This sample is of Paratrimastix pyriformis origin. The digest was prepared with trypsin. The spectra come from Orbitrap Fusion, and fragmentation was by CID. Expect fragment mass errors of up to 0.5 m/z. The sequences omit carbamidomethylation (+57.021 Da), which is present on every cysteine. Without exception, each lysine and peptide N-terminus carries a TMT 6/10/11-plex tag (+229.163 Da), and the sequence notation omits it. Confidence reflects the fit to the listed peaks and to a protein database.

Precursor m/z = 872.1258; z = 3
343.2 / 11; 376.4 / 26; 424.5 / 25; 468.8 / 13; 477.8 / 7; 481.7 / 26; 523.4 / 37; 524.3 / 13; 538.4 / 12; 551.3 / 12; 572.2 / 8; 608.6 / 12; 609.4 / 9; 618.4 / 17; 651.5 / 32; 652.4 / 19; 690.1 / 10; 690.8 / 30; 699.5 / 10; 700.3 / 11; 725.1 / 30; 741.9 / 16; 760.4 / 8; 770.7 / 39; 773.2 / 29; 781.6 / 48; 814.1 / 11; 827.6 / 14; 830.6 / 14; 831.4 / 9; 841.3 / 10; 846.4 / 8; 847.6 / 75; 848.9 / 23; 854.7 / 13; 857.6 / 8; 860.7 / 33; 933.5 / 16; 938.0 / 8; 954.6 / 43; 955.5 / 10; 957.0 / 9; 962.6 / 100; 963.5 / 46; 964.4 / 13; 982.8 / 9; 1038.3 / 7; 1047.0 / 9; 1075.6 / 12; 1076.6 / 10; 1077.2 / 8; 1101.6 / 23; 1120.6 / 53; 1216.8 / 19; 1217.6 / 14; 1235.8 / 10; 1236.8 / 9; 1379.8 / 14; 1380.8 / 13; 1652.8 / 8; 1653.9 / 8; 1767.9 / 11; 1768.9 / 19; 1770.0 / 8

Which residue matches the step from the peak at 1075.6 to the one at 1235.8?
Observed difference: 160.2. Matching residue: cysteine (C) with carbamidomethylation. Residue mass: 160.0.

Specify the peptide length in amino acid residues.
The peptide is 18 residues long.

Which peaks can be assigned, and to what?
ion	m/z
y1 +K	376.4
y2 +F	523.4
y3 +Q	651.5
y5 +PV	847.6
y5 2+	424.5
y6 +D	962.6
y7 +I	1075.6
y7 2+	538.4
y8 +C	1235.8
y8 2+	618.4
y9 2+ +Y	700.3
y13 2+	938.0
b1 +L	343.2
b7	954.6
b7 2+	477.8
b8 +F	1101.6
b9 +D	1216.8
b10 +Y	1379.8
b10 2+	690.8
b11 2+ +C	770.7
b12 +I	1652.8
b13 +D	1767.9
b15 2+ +PV	982.8
y5-NH3	830.6
y2 isotope	524.3
y5-NH3 isotope	831.4
b7 isotope	955.5
y6 isotope	963.5
y7 isotope	1076.6
b9 isotope	1217.6
y8 isotope	1236.8
b10 isotope	1380.8
b12 isotope	1653.9

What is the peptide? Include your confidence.
  LPDQGTIFDYCIDPVQFK (99%)

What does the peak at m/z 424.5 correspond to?
m/z: 424.5 | Ion: y5 2+ | Description: the last 5 residues (PVQFK), charge 2+